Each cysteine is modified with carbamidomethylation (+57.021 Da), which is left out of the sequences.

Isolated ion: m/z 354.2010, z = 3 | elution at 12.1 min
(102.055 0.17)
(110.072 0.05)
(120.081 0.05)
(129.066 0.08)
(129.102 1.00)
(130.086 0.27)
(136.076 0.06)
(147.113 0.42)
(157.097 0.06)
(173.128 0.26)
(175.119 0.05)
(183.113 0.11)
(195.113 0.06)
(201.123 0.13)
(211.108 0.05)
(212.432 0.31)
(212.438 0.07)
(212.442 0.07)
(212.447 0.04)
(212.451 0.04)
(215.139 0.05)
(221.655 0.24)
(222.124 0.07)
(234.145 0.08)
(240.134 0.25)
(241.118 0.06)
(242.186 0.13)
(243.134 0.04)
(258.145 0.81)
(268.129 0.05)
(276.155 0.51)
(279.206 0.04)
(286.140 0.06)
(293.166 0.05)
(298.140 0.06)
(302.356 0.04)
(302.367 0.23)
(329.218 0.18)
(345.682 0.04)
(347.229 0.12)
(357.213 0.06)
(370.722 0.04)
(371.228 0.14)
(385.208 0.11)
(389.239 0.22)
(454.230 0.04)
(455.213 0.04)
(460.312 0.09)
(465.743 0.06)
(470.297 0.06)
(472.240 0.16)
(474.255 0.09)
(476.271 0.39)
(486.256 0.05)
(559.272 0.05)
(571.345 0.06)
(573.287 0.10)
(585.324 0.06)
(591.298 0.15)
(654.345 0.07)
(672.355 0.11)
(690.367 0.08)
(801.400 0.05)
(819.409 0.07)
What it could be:
  LKEVDSIEK 99%
Matched intensity: 66%
Cleavages seen: 8 of 8
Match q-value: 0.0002
Precursor neutral mass: 1059.581 Da
Order not fixed by the main ion series: none
Fragment ions:
147.113 → y1
276.155 → y2
389.239 → y3
476.271 → y4
591.298 → y5
690.367 → y6
819.409 → y7
474.255 → y8++
242.186 → b2
371.228 → b3
470.297 → b4
585.324 → b5
293.166 → b5++
672.355 → b6
129.102 → y1-H2O
130.086 → y1-NH3
258.145 → y2-H2O
573.287 → y5-H2O
801.400 → y7-H2O
465.743 → y8-NH3++
654.345 → b6-H2O
173.128 → int(SI-CO)
183.113 → int(SI-H2O)
201.123 → int(SI)
215.139 → int(IE-CO)
243.134 → int(IE)
357.213 → int(KEV)
472.240 → int(KEVD)
102.055 → Imm-E

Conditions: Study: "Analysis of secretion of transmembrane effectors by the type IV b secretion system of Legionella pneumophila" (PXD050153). Species of origin: Legionella pneumophila. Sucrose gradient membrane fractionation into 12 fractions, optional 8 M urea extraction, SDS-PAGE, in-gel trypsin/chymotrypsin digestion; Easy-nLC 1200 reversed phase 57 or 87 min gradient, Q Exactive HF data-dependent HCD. The protease here was trypsin. Fragmentation method: HCD.